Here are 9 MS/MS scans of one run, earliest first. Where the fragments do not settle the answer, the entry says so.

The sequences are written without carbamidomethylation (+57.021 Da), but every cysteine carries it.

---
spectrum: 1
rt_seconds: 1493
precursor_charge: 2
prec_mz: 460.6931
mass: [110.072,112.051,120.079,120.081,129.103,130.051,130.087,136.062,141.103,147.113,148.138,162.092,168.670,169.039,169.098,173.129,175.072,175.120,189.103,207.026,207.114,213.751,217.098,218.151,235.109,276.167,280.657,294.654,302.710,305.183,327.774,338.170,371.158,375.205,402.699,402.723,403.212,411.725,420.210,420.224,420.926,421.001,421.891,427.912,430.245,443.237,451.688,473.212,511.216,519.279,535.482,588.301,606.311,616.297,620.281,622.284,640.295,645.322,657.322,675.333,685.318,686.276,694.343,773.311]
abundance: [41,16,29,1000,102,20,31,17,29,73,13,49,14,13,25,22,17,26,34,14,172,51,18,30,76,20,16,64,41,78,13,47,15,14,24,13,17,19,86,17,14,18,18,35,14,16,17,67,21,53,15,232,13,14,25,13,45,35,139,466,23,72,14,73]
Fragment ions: 147.113 -> y1 +K, 218.151 -> y2 +A, 305.183 -> y3 +S, 420.210 -> y4 +D, 519.279 -> y5 +V, 686.276 -> y6 +S[+79.9663], 773.311 -> y7 +S, 235.109 -> b2 +FS, 129.103 -> y1-H2O, 130.087 -> y1-NH3, 588.301 -> y6-H3PO4, 294.654 -> y6-H3PO4 2+, 675.333 -> y7-H3PO4, 338.170 -> y7-H3PO4 2+, 217.098 -> b2-H2O, 207.114 -> a2, 451.688 -> p-H2O 2+, 120.081 -> imm F
Candidates:
#1 FSS[+79.9663]VDSAK - 99%
Error: +3.1 ppm
Matched intensity: 70%
Bond coverage: 7 of 7
Protein's organism: Homo sapiens

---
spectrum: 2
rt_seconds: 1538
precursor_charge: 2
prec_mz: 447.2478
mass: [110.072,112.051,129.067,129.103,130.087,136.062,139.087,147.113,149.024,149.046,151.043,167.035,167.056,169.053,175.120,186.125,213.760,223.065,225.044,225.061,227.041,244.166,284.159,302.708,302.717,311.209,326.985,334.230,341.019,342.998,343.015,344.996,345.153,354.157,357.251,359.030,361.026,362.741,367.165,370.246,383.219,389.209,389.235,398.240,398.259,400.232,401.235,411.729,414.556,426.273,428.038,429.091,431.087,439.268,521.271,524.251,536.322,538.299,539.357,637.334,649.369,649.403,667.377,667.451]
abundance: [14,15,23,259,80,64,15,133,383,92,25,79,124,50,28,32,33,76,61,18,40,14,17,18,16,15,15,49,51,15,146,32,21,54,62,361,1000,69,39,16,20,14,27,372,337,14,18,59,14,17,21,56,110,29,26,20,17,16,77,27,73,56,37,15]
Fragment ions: 147.113 -> y1 +K, 357.251 -> y3 +PL, 524.251 -> y4 +S[+79.9663], 637.334 -> y5 +L, 383.219 -> y6 2+ +K, 411.729 -> y7 2+ +G, 129.067 -> b2 +AG, 370.246 -> b4 +KL, 129.103 -> y1-H2O, 130.087 -> y1-NH3, 426.273 -> y4-H3PO4, 539.357 -> y5-H3PO4, 667.451 -> y6-H3PO4, 334.230 -> y6-H3PO4 2+, 362.741 -> y7-H3PO4 2+, 439.268 -> b5-H3PO4, 536.322 -> b6-H3PO4, 649.403 -> b7-H3PO4, 398.259 -> p-H3PO4 2+
Candidates:
#1 AGKLS[+79.9663]PLK - 99%
Error: +3.0 ppm
Matched intensity: 27%
Bond coverage: 6 of 7

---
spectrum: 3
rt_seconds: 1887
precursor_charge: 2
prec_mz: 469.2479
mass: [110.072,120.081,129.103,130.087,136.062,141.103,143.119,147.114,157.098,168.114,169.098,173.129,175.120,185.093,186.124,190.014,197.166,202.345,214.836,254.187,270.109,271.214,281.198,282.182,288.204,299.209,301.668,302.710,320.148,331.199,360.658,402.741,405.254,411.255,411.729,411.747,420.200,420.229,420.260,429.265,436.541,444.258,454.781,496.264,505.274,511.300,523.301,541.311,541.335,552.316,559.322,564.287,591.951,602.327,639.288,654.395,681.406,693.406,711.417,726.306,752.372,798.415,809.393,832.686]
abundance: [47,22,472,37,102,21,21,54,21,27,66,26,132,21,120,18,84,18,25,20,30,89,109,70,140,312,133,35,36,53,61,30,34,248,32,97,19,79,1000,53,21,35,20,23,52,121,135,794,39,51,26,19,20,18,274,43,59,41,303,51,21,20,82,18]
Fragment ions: 175.120 -> y1 +R, 288.204 -> y2 +L, 639.288 -> y5 +PSS[+79.9663], 320.148 -> y5 2+, 752.372 -> y6 +I, 809.393 -> y7 +G, 186.124 -> b2 +KG, 299.209 -> b3 +I, 444.258 -> y4-H3PO4, 541.311 -> y5-H3PO4, 654.395 -> y6-H3PO4, 711.417 -> y7-H3PO4, 168.114 -> b2-H2O, 169.098 -> b2-NH3, 281.198 -> b3-H2O, 282.182 -> b3-NH3, 552.316 -> b6-H3PO4, 271.214 -> a3, 420.260 -> p-H3PO4 2+, 157.098 -> internal-PS-CO, 185.093 -> internal-PS
Candidates:
#1 KGIPSS[+79.9663]LR - 80%
#2 KGIPS[+79.9663]SLR - 20%
The doubt is over which residue is modified.
Protein's organism: Homo sapiens

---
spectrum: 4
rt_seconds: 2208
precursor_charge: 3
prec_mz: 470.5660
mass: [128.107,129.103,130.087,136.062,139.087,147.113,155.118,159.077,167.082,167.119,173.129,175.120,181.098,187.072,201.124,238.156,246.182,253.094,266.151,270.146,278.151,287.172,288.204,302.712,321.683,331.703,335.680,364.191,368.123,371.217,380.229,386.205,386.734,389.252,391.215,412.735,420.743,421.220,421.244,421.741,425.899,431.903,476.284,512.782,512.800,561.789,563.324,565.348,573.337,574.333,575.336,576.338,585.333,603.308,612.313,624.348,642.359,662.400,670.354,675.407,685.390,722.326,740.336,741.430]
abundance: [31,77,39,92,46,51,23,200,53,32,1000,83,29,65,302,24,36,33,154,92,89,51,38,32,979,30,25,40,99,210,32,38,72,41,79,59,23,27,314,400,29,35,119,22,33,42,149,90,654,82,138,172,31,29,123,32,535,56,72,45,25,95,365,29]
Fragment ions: 147.113 -> y1 +K, 246.182 -> y2 +V, 561.789 -> y9 2+, 612.313 -> y10 2+ +T, 187.072 -> b2 +DA, 129.103 -> y1-H2O, 130.087 -> y1-NH3, 512.800 -> y9-H3PO4 2+, 563.324 -> y10-H3PO4 2+, 603.308 -> y10-H2O 2+, 159.077 -> a2
Candidates:
#1 DATNRS[+79.9663]PTQIVK - 65%
#2 DATNRSPT[+79.9663]QIVK - 25%
The doubt is over which residue is modified.
Protein's organism: Homo sapiens

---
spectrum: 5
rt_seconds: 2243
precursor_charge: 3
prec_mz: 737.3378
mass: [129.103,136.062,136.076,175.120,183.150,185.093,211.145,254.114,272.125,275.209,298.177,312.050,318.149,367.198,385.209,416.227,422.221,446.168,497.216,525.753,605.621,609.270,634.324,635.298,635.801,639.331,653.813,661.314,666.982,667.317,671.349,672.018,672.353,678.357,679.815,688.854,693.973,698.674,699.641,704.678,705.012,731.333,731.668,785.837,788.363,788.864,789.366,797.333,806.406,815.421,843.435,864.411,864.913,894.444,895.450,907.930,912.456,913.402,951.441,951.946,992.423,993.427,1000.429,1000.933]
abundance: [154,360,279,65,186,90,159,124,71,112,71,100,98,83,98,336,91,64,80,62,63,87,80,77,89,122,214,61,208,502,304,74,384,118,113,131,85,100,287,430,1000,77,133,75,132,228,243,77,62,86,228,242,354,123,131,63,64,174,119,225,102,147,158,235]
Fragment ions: 175.120 -> y1 +R, 843.435 -> y7, 422.221 -> y7 2+, 653.813 -> y11 2+, 785.837 -> y13 2+ +PS[+79.9663], 913.402 -> y16 2+ +PAS, 1000.429 -> y18 2+ +SS, 699.641 -> y19 3+ +P, 211.145 -> b2 +LP, 298.177 -> b3 +S, 385.209 -> b4 +S, 797.333 -> b15 2+, 864.411 -> y16-H3PO4 2+, 907.930 -> y17-H3PO4 2+, 951.441 -> y18-H3PO4 2+, 367.198 -> b4-H2O, 806.406 -> b9-H3PO4, 635.298 -> b13-H3PO4 2+, 183.150 -> a2, 704.678 -> p-H3PO4 3+, 731.333 -> p-H2O 3+, 731.668 -> p-NH3 3+, 254.114 -> internal-PSS-H2O, 272.125 -> internal-PSS, 635.801 -> b13-H3PO4 2+ iso1, 705.012 -> p-H3PO4 3+ iso1, 864.913 -> y16-H3PO4 2+ iso1, 951.946 -> y18-H3PO4 2+ iso1, 1000.933 -> y18 2+ iso1
Candidates:
#1 LPSSPASPS[+79.9663]PKGT[+79.9663]PEKANER - 85%
Error: +4.4 ppm
Matched intensity: 49%
Bond coverage: 9 of 19
Protein's organism: Homo sapiens

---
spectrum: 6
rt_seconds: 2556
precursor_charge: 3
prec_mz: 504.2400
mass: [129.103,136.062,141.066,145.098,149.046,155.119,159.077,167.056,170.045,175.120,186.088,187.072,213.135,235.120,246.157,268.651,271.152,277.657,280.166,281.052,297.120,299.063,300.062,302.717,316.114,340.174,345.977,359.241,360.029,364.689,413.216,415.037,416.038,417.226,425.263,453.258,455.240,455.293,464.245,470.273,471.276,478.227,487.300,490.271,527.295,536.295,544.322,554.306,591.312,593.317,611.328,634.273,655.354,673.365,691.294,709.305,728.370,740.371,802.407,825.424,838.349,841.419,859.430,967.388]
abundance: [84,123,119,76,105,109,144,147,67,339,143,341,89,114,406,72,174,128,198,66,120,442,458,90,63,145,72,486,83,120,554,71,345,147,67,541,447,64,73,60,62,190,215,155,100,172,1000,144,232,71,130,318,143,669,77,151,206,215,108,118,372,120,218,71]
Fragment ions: 175.120 -> y1 +R, 246.157 -> y2 +A, 359.241 -> y3 +L, 487.300 -> y4 +Q, 544.322 -> y5 +G, 673.365 -> y6 +E, 802.407 -> y7 +E, 859.430 -> y8 +G, 271.152 -> b2 +RN, 709.305 -> b6, 838.349 -> b7 +E, 967.388 -> b8 +E, 470.273 -> y4-NH3, 527.295 -> y5-NH3, 655.354 -> y6-H2O, 841.419 -> y8-H2O, 340.174 -> b3-H3PO4, 453.258 -> b4-H3PO4, 554.306 -> b5-H3PO4, 634.273 -> b5-H2O, 277.657 -> b5-H3PO4 2+, 611.328 -> b6-H3PO4, 691.294 -> b6-H2O, 740.371 -> b7-H3PO4, 141.066 -> internal-TG-H2O, 159.077 -> internal-TG, 186.088 -> internal-GQ, 187.072 -> internal-GE, 316.114 -> internal-GEE
Candidates:
#1 RNS[+79.9663]LTGEEGQLAR - 99%
Error: +3.0 ppm
Matched intensity: 56%
Bond coverage: 9 of 12
Protein's organism: Homo sapiens

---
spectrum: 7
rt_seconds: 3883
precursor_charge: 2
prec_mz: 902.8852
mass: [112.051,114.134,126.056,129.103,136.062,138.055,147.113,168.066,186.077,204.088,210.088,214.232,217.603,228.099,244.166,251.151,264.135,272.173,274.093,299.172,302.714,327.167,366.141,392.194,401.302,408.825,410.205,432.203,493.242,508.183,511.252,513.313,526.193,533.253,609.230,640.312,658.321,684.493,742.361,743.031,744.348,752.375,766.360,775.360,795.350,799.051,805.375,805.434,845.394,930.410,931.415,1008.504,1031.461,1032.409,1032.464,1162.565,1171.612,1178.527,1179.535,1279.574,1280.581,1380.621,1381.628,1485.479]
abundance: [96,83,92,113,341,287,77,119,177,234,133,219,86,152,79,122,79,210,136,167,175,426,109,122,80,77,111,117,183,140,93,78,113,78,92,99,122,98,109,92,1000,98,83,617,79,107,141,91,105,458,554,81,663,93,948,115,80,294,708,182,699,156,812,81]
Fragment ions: 272.173 -> y2 +PR, 432.203 -> y3 +C, 533.253 -> y4 +T, 744.348 -> y6 +PN, 930.410 -> y8 +GE, 1031.461 -> y9 +T, 1178.527 -> y10 +F, 1279.574 -> y11 +T, 1380.621 -> y12 +T, 526.193 -> b5, 228.099 -> b3-H3PO4, 327.167 -> b4-H3PO4, 508.183 -> b5-H2O, 609.230 -> b6-H2O
Candidates:
#1 ASS[+79.9663]VTTFTGEPNTCPR - 70%
#2 AS[+79.9663]SVTTFTGEPNTCPR - 25%
The doubt is over which residue is modified.
Protein's organism: Homo sapiens

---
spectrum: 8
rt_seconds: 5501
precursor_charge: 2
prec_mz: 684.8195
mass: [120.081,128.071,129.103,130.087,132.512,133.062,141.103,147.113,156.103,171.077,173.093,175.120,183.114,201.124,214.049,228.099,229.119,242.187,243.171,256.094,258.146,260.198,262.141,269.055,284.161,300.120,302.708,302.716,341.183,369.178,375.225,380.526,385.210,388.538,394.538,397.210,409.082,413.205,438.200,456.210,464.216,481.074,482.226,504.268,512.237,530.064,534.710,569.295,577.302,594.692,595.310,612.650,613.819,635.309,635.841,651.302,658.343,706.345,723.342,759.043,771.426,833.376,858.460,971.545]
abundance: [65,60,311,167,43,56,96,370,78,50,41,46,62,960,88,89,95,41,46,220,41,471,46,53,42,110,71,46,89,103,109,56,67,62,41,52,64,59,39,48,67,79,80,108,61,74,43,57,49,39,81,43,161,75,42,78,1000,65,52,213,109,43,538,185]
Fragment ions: 147.113 -> y1 +K, 262.141 -> y2 +D, 375.225 -> y3 +L, 658.343 -> y6 +PAD, 771.426 -> y7 +I, 858.460 -> y8 +S, 971.545 -> y9 +I, 269.055 -> b2 +TS[+79.9663], 129.103 -> y1-H2O, 130.087 -> y1-NH3, 171.077 -> b2-H3PO4, 300.120 -> b3-H3PO4, 413.205 -> b4-H3PO4, 397.210 -> internal-IPAD, 512.237 -> internal-PADLD
Candidates:
#1 TS[+79.9663]EISIPADLDK - 80%
#2 T[+79.9663]SEISIPADLDK - 20%
The doubt is over which residue is modified.
Protein's organism: Homo sapiens

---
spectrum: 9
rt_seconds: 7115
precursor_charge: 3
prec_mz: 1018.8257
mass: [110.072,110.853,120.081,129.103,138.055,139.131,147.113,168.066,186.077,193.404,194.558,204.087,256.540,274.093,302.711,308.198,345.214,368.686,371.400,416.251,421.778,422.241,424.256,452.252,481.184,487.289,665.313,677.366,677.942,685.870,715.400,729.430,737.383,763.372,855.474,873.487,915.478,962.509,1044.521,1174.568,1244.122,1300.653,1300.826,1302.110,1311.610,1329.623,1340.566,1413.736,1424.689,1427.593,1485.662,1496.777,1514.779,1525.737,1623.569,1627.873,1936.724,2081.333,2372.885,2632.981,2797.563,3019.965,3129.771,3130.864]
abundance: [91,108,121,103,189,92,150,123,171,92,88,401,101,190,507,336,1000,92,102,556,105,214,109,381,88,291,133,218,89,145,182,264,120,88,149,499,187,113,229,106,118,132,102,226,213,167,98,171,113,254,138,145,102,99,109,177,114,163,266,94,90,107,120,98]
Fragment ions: 147.113 -> y1 +K, 345.214 -> y3 +PT, 416.251 -> y4 +A, 487.289 -> y5 +A, 715.400 -> y7 +EV, 915.478 -> y9 +EA, 1044.521 -> y10 +E, 1340.566 -> y12 +S[+79.9663]E, 1427.593 -> y13 +S, 1302.110 -> y25 2+, 452.252 -> b5, 677.366 -> b8 +PAG, 873.487 -> b10 +PV, 1300.653 -> b14, 1413.736 -> b15 +I, 1514.779 -> b16 +T, 1627.873 -> b17 +L, 129.103 -> y1-H2O, 1329.623 -> y13-H3PO4, 665.313 -> y13-H3PO4 2+, 855.474 -> b10-H2O, 1496.777 -> b16-H2O, 424.256 -> a5, 308.198 -> internal-PPL, 422.241 -> internal-PAGPV
Candidates:
#1 GSPPLPAGPVPSQDITLSS[+79.9663]EEEAEVAAPTK - 98%
Error: +2.3 ppm
Matched intensity: 53%
Bond coverage: 15 of 29
Protein's organism: Homo sapiens

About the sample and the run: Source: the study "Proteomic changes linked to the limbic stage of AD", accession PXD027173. Species sampled: Homo sapiens. Experimental condition: material: brain tissue, perirhinal cortex; clinical group: Alzheimer's disease (Braak stage III-IV); extract: Fe(III)-IMAC phosphopeptide enrichment. Peptides were generated by digestion with trypsin. Acquisition details: instrument Q Exactive HF, fragmentation HCD.